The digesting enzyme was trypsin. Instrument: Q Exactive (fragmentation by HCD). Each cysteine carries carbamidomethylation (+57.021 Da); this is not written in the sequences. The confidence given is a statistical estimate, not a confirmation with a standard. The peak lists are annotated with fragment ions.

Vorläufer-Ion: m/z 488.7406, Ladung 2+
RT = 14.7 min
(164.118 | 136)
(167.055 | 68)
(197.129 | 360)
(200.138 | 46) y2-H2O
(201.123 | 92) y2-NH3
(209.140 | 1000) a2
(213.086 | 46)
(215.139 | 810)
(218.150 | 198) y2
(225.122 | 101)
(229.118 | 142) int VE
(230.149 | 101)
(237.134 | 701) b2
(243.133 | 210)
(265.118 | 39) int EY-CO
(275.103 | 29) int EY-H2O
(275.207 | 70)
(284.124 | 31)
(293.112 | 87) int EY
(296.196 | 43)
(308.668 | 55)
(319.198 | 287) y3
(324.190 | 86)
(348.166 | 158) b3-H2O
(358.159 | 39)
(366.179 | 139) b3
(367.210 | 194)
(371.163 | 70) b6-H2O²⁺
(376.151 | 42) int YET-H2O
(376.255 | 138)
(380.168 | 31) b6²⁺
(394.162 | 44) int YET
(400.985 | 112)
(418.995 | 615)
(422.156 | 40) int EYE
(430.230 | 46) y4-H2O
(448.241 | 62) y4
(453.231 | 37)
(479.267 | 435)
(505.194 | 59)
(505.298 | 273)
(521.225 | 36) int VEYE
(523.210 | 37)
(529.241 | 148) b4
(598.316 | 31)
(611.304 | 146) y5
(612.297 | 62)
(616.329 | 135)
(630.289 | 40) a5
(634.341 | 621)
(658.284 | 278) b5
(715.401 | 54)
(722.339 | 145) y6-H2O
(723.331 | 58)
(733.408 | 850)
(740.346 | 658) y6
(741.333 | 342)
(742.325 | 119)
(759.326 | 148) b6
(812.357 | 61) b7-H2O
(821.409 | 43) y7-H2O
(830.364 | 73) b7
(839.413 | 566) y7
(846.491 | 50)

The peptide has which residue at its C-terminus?
K, lysine.

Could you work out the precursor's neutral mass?
The m/z less the proton mass (1.00728), all multiplied by 2, is 975.467 Da.

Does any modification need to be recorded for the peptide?
No modifications to list.

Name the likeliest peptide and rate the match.
HVEYETAK
Confidence: 99%

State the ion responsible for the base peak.
You are looking at a2 at m/z 209.140, which corresponds to the first 2 residues (HV), charge 1+, minus CO.

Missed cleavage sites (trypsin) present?
Missed cleavages: none.